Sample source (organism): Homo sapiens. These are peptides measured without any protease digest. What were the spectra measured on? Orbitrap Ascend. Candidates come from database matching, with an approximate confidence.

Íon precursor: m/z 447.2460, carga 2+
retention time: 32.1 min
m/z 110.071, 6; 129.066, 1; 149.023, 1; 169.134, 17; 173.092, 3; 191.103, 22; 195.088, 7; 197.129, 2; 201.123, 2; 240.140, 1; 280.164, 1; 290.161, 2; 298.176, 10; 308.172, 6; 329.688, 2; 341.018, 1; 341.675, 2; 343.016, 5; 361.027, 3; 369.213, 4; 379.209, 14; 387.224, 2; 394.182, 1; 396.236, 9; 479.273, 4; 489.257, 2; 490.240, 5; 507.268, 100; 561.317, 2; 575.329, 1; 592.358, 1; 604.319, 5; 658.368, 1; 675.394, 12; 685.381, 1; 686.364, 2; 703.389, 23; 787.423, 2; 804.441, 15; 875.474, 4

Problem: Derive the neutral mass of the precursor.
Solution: 892.477 Da [(m/z − 1.00728) × 2].

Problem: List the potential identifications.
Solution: HGIAQPVTA
Probability correct: 0.99
Runners-up: -

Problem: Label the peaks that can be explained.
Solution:
y2+	191.103
y4+	387.224
b2+	195.088
b3+	308.172
b4+	379.209
b5+	507.268
b6+	604.319
b7+	703.389
b8+	804.441
y2-H2O+	173.092
y4-H2O+	369.213
b3-H2O+	290.161
b5-H2O+	489.257
b5-NH3+	490.240
b7-H2O+	685.381
b7-NH3+	686.364
a5+	479.273
a7+	675.394
internal-PV-CO	169.134
internal-PV	197.129
internal-VT	201.123
internal-PVT-H2O	280.164
internal-PVT	298.176
H immonium	110.071

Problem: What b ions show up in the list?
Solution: b2, b3, b4, b5, b6, b7 and b8.

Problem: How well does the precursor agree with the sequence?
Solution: +0.9 ppm, based on a calculated m/z of 447.2456.